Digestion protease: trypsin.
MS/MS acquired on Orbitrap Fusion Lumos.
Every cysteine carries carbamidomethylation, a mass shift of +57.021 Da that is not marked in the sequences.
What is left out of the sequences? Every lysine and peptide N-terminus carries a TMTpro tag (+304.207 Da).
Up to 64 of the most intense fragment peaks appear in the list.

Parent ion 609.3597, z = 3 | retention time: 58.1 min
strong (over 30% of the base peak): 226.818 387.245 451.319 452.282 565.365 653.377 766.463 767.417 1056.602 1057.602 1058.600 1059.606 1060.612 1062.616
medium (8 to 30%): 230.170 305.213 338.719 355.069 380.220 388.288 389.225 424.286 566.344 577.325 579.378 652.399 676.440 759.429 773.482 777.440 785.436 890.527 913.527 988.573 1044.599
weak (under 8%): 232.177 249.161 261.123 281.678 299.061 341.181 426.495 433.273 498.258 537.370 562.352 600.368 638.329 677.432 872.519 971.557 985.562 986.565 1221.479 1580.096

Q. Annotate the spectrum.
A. 451.319 [y1 +K]; 579.378 [y2 +Q]; 338.719 [y3^2+ +P]; 773.482 [y4 +P]; 387.245 [y4^2+]; 433.273 [b1 +Q]; 577.325 [b3 +SG]; 777.440 [b5 +VT]; 890.527 [b6 +I]; 562.352 [y2-NH3]; 281.678 [y2-NH3^2+]; 759.429 [b5-H2O]; 872.519 [b6-H2O]; 305.213 [tag ion]

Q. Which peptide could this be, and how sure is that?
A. QSGVTIYPPQK
Confidence: very high, 99%
Other candidates: -

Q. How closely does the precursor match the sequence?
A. Since the calculated m/z is 609.3604, the error works out to -1.2 ppm.